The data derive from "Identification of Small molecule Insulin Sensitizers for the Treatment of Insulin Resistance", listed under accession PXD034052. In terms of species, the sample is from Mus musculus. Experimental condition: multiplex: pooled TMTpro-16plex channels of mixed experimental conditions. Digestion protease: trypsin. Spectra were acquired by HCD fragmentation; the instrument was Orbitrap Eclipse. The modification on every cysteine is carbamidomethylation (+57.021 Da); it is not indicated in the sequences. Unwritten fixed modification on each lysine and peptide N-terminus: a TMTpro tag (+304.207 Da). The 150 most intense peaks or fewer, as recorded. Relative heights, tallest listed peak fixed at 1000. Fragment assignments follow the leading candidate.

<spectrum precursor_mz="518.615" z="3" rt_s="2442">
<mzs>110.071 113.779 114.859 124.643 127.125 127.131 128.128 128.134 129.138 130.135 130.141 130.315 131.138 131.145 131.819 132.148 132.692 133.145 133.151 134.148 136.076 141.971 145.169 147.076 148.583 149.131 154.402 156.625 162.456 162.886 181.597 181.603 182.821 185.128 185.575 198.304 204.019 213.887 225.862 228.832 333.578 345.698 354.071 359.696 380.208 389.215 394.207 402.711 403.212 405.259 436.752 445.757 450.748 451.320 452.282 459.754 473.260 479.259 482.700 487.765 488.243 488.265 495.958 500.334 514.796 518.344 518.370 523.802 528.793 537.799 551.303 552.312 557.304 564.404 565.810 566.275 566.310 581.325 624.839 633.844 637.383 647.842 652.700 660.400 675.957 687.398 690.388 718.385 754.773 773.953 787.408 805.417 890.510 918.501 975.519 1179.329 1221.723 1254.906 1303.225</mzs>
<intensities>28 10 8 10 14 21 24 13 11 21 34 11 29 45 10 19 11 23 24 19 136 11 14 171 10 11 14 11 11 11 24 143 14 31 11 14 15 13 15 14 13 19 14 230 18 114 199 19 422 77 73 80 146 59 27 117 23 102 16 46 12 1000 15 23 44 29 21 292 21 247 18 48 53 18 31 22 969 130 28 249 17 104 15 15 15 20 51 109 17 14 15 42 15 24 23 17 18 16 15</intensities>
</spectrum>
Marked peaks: 110.071 (Imm-H), 127.125 (reporter ion), 127.131 (reporter ion), 128.128 (reporter ion), 128.134 (reporter ion), 129.138 (reporter ion), 130.135 (reporter ion), 130.141 (reporter ion), 131.138 (reporter ion), 131.145 (reporter ion), 132.148 (reporter ion), 133.145 (reporter ion), 133.151 (reporter ion), 134.148 (reporter ion), 136.076 (Imm-Y), 147.076 (y2), 185.128 (int LA), 359.696 (b3^2), 394.207 (b4-18^2), 403.212 (b4^2), 450.748 (b5-18^2), 452.282 (b1), 459.754 (b5^2), 479.259 (b6-18^2), 488.265 (b6^2), 528.793 (b7-18^2), 537.799 (b7^2), 557.304 (b8-18^2), 566.310 (b8^2), 581.325 (b2), 647.842 (b9^2), 690.388 (a3), 718.385 (b3), 787.408 (b4-18), 805.417 (b4), 890.510 (a5), 918.501 (b5), 975.519 (b6)
Possible identities:
* FEHSLGVGYLAG: 0.99
Monoisotopic mass: 1552.8210 Da; Intensity explained: 70%; Cleavages seen: 10 of 11; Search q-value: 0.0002; Protein: Deoxynucleoside triphosphate triphosphohydrolase SAMHD1 (Samhd1, Q60710); Observed mass: 1552.823 Da; Peptide ends: one end was not made by the enzyme; Order not fixed by the main ion series: A11-G12